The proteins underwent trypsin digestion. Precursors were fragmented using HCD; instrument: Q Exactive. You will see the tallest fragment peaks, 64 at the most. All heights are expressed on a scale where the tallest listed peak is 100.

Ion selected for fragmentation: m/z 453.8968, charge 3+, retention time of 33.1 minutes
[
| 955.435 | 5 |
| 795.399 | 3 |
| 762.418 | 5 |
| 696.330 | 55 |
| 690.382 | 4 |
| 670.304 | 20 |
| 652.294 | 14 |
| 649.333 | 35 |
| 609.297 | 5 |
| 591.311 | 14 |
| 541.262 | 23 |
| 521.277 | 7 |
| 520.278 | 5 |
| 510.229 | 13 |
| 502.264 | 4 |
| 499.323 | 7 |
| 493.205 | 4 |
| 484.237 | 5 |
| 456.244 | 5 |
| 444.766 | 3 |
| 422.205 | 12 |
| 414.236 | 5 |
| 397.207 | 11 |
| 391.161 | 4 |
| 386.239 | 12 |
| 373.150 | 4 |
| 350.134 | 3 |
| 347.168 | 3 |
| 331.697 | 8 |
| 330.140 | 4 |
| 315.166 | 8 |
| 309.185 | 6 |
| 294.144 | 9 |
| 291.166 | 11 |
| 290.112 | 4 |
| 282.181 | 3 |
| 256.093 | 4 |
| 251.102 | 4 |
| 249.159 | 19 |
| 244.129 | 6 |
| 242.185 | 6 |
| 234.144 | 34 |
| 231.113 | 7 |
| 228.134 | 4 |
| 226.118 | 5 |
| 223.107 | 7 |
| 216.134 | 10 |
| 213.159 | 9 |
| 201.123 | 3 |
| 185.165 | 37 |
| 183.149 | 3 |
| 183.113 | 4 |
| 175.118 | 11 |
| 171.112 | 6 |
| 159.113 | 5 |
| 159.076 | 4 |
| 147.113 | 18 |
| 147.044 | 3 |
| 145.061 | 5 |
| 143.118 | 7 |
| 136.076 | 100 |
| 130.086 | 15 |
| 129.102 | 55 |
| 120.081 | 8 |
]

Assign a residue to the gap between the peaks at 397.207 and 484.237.
For a gap of 87.030, the match is serine (S), with residue mass 87.032.

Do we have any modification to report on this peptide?
None.

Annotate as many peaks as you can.
147.113 is y1, 234.144 is y2, 397.207 is y3, 484.237 is y4, 541.262 is y5, 670.304 is y6, 955.435 is y9, 520.278 is b4, 591.311 is b5, 690.382 is b6, 129.102 is y1-18, 130.086 is y1-17, 216.134 is y2-18, 652.294 is y6-18, 502.264 is b4-18, 249.159 is a2, 143.118 is int(AV-28), 145.061 is int(GS), 171.112 is int(AV), 223.107 is int(SY-28), 242.185 is int(LK), 244.129 is int(KD), 251.102 is int(SY), 315.166 is int(KDA), 414.236 is int(KDAV), 136.076 is imm. Y

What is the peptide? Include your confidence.
1) YLKDAVEGSYSK, probability 0.99

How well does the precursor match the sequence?
The calculated m/z equals 453.8979; accordingly, the error equals -2.4 ppm.

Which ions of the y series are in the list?
y1, y2, y3, y4, y5, y6 and y9.

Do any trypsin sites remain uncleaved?
The sequence shows 1: after K3.